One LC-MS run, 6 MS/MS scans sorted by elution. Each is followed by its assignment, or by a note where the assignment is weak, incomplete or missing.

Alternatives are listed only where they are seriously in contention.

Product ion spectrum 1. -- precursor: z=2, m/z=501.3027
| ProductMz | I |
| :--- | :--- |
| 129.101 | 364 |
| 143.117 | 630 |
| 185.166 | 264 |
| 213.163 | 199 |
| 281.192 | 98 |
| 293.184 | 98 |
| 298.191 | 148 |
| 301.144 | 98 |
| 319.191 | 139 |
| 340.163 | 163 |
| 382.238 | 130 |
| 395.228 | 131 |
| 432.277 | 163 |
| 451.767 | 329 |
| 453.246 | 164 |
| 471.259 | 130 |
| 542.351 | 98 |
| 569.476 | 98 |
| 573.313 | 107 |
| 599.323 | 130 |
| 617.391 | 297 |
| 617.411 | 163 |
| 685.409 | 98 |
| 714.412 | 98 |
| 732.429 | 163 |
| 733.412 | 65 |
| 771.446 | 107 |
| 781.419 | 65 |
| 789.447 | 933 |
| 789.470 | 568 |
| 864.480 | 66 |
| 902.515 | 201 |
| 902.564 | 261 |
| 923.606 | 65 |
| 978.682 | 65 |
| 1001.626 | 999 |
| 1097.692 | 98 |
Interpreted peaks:
432.277: y4
617.391: y6 +GK
732.429: y7 +D
789.447: y8 +G
395.228: y8(2+)
902.515: y9 +L
451.767: y9(2+)
213.163: b2 +VL
129.101: y1-H2O
714.412: y7-H2O
771.446: y8-H2O
185.166: a2
Proposed sequence: VLGDGKLTAK, probability 90%
Mods: none; Explained intensity: 41%; Bond coverage: 5 of 9; Order taken from the database: G5-K6, L7-K10

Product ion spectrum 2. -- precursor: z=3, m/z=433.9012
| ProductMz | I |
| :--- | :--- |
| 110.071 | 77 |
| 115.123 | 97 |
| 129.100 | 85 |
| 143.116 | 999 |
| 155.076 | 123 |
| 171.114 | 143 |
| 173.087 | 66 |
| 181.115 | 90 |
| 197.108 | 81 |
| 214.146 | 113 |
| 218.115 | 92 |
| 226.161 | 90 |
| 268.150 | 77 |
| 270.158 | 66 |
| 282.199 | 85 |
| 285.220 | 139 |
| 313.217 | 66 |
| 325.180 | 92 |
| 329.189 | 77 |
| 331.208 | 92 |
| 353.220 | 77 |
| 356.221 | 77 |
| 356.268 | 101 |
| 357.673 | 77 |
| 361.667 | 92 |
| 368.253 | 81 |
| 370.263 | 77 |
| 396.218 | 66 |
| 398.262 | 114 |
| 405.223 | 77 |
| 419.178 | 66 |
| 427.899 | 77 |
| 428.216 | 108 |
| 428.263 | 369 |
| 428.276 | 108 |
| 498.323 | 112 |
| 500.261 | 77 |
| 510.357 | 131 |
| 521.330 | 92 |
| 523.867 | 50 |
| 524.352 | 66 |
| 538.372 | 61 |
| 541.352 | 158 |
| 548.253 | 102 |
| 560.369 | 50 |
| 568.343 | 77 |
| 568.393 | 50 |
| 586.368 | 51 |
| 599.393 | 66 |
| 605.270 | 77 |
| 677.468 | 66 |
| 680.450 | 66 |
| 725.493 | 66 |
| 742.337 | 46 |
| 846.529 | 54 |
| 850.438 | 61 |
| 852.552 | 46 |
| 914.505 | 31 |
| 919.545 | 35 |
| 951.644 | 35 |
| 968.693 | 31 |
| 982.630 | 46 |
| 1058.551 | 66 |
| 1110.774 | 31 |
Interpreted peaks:
331.208: y3 +GVR
428.263: y4 +P
541.352: y5 +L
850.438: y8 +DGH
1058.551: y10 +AH
548.253: b5-NH3
605.270: b6-NH3
742.337: b7-NH3
428.216: b8-NH3(2+)
427.899: precursor-H2O(3+)
110.071: H immonium
Proposed sequence: QLAHDGHLPGVR, probability 65%

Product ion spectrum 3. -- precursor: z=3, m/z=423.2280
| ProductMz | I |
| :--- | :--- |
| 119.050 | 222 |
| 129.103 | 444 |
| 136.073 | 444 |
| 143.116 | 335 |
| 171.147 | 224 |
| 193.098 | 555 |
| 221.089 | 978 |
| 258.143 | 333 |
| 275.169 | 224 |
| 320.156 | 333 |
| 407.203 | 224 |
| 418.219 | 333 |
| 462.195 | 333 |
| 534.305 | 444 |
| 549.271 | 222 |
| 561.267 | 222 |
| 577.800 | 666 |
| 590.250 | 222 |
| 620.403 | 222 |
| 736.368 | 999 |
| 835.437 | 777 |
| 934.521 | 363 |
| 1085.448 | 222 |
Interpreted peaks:
275.169: y2 +QK
534.305: y4 +KM
736.368: y6 +SD
835.437: y7 +V
418.219: y7(2+)
934.521: y8 +V
577.800: y10(2+) +GY
129.103: y1-H2O
258.143: y2-NH3
143.116: a2
136.073: Y immonium
Proposed sequence: IGYVVSDKMQK, probability 98%
Mods: none; Explained intensity: 57%; Bond coverage: 6 of 10; Order taken from the database: G2-Y3, S6-D7, K8-M9, Q10-K11

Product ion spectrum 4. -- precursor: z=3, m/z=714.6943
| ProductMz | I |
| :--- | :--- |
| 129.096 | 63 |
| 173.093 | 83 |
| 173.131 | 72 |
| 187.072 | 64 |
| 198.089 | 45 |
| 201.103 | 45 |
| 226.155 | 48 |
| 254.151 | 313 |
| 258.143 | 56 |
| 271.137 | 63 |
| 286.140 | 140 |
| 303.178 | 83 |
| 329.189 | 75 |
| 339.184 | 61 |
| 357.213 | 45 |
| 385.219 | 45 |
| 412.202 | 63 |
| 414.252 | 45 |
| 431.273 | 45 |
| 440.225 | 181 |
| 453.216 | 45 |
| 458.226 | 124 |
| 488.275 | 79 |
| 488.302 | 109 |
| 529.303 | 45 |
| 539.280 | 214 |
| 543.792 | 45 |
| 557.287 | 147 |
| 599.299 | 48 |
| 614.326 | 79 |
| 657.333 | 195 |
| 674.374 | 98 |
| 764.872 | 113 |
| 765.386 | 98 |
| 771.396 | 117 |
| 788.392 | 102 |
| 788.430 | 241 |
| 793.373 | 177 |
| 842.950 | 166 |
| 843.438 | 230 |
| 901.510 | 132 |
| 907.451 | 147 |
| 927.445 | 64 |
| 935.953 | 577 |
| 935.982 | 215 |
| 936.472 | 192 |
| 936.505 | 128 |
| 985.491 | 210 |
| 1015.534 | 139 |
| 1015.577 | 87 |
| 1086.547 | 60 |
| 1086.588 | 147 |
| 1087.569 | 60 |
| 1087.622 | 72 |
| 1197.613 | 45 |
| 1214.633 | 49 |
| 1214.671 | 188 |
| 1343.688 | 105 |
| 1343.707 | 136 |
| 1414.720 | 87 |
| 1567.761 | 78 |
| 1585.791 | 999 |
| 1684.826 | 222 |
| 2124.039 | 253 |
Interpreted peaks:
303.178: y3 +AGR
431.273: y4 +K
488.302: y5 +G
674.374: y6 +W
788.430: y7 +N
901.510: y8 +I
1015.534: y9 +N
1086.588: y10 +A
543.792: y10(2+)
1214.633: y11 +Q
1343.688: y12 +E
1414.720: y13 +A
764.872: y14(2+) +N
1585.791: y15 +G
1684.826: y16 +V
907.451: y17(2+) +E
935.953: y18(2+) +G
985.491: y19(2+) +V
657.333: y19(3+)
173.093: b2 +AT
458.226: b5 +VGE
557.287: b6 +V
614.326: b7 +G
414.252: y4-NH3
771.396: y7-NH3
1197.613: y11-NH3
599.299: y11-NH3(2+)
1567.761: y15-H2O
927.445: y18-NH3(2+)
254.151: b3-H2O
539.280: b6-H2O
187.072: internal GE
258.143: internal TVG
286.140: internal VGE
Proposed sequence: ATVGEVGNAEQANINWGKAGR, probability 99%
Mods: none; Explained intensity: 63%; Bond coverage: 17 of 20; Order taken from the database: A1-T2, A19-R21

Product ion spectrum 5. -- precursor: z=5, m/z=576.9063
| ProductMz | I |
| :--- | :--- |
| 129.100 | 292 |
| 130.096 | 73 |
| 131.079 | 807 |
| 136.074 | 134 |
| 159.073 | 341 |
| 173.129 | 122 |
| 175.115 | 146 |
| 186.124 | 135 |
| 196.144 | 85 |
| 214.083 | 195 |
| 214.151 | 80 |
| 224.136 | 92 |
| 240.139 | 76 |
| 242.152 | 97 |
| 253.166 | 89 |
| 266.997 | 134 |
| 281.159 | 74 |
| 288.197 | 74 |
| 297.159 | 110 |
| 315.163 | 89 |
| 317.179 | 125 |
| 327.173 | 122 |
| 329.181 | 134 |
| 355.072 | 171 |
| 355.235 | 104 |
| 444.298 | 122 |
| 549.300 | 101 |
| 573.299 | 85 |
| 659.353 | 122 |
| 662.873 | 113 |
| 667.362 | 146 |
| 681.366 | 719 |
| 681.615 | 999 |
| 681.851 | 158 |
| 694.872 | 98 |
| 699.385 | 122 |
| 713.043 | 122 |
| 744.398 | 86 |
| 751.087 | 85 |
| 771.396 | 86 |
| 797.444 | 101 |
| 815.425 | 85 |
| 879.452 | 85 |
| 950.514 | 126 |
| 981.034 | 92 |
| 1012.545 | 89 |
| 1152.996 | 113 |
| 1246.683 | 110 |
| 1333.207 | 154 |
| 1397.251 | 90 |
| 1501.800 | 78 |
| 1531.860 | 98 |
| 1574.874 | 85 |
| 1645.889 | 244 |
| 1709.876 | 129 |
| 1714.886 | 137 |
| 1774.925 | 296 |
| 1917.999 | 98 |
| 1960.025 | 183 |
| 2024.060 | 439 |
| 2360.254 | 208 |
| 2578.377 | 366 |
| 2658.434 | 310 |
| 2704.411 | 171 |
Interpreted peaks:
444.298: y3 +IRR
659.353: y11(2+)
694.872: y12(2+) +A
1709.876: y15 +ASY
2024.060: y18 +GKE
713.043: y19(3+) +L
2578.377: y23
1333.207: y24(2+) +S
1397.251: y26(2+) +AG
159.073: b2 +SA
744.398: b8
699.385: y6-H2O
662.873: y12-CH4SO(2+)
1774.925: y16-CH4SO
1960.025: y18-CH4SO
2360.254: y21-H2O
2658.434: y25-CH4SO
2704.411: y25-H2O
131.079: a2
573.299: precursor-H2O(5+)
329.181: internal SIQ
355.235: internal IQL
136.074: Y immonium
Proposed sequence: SAGSSIQLLGKEASYASLRM[Oxidation]PSGEIRR, probability 90%
Mods: oxidation on M20; Explained intensity: 43%; Bond coverage: 10 of 26; Order taken from the database: S5-L8, G10-E12, A13-Y15, S17-E24, I25-R27

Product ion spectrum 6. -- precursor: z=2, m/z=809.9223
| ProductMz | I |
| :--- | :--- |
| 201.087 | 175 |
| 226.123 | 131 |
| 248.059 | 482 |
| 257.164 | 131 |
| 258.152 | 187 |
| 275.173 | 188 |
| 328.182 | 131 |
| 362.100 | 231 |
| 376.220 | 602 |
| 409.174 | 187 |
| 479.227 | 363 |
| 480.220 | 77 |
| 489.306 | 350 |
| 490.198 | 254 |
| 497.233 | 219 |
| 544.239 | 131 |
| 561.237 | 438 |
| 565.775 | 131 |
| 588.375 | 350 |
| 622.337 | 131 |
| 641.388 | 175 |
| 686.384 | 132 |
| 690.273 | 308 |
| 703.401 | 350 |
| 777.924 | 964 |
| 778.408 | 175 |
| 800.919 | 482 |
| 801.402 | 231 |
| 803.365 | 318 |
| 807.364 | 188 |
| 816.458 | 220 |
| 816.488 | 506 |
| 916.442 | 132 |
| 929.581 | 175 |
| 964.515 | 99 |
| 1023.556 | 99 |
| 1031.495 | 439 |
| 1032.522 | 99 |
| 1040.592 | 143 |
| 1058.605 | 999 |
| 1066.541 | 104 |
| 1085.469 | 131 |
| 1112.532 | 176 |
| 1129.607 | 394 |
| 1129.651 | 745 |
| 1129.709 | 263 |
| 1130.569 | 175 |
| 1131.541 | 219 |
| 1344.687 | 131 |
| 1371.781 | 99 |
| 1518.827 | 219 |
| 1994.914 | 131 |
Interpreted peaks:
275.173: y2 +QK
376.220: y3 +T
489.306: y4 +L
588.375: y5 +V
703.401: y6 +D
816.488: y7 +I
929.581: y8 +L
1058.605: y9 +E
1129.651: y10 +A
490.198: b3 +M[Oxidation]NK[Succinyl]
561.237: b4 +A
690.273: b5 +E
803.365: b6 +L
916.442: b7 +I
565.775: b9(2+) +DV
1344.687: b11 +LT
257.164: y2-H2O
686.384: y6-NH3
1040.592: y9-H2O
1066.541: b9-CH4SO
1112.532: b9-H2O
777.924: precursor-CH4SO(2+)
800.919: precursor-H2O(2+)
801.402: precursor-NH3(2+)
201.087: internal AE
Proposed sequence: M[Oxidation]NK[Succinyl]AELIDVLTQK, probability 99%
Mods: oxidation on M1 and succinylation on K3; Explained intensity: 61%; Bond coverage: 9 of 12; Order taken from the database: M1-K3, Q12-K13

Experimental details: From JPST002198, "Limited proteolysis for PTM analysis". The proteins were cleaved with trypsin. Instrument for these spectra: TripleTOF 5600.